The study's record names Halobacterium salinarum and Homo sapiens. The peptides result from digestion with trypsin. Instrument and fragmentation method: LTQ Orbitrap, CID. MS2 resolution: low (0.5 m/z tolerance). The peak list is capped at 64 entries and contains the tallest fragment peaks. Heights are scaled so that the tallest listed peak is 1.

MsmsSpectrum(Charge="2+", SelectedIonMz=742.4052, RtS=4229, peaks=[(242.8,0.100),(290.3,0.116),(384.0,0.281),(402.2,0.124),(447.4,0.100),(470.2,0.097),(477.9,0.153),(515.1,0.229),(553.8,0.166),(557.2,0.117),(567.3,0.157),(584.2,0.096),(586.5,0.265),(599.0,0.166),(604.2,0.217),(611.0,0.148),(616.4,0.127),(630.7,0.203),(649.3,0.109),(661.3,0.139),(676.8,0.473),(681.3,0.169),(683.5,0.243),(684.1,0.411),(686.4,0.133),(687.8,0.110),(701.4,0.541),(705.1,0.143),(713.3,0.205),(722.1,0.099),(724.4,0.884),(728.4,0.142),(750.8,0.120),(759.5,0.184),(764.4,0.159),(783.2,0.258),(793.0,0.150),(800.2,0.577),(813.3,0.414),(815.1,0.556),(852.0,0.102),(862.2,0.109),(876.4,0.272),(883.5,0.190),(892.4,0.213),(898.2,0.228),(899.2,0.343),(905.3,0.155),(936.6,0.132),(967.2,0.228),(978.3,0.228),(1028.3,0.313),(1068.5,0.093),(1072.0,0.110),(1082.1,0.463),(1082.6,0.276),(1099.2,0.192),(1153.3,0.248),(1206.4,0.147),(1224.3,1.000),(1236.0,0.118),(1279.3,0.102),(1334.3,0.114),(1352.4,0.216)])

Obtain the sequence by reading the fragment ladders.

With a charge of 2+, the precursor at m/z 742.4052 amounts to 1482.796 Da as a neutral molecule.

With water plus a proton (19.018) as the starting point, the y ladder from the C-terminus reads:
y 402.2: +383.2 = a stretch of undetermined residues
y 515.1: +112.9 = L/I
y 701.4: +186.3 = a gap that fits W, or A + D, or E + G, or S + V (order open)
y 800.2: +98.8 = V
y 899.2: +99.0 = V
MH+ - last y ion: 584.6 = a stretch of undetermined residues

Beginning at a proton (1.007), read the b ions from the N-terminus:
b 684.1: +683.1 = a stretch of undetermined residues
b 783.2: +99.1 = V
b 898.2: +115.0 = D
b 1153.3: +255.1 = a gap that fits R + V (order open)
b 1224.3: +71.0 = A
b 1352.4: +128.1 = K/Q
The whole peptide (MH+ - H2O) lies 113.4 above the last b ion, matching L/I

Joining the ladders at b 898.2 and y 515.1: 71.5 = A
Joining the ladders at b 1153.3 and y 402.2: 70.7 = A

Putting the steps together: [gap 584.6]VVDALAA(K/Q)L. This is not a full sequence. Mass does not tell L from I, so L stands for either.

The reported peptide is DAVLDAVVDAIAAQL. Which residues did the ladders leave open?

DAVLDA accounts for the 584.6 gap (calc. 584.281).
Peptide mass: 1482.793 Da (calculated).

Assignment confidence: 0.99
Labelled peaks: 384.0 y4-H2O, 402.2 y4, 515.1 y5, 557.2 a6, 684.1 b7, 701.4 y7, 783.2 b8, 800.2 y8, 898.2 b9, 899.2 y9, 1153.3 b12, 1206.4 b13-H2O, 1224.3 b13, 1334.3 b14-H2O, 1352.4 b14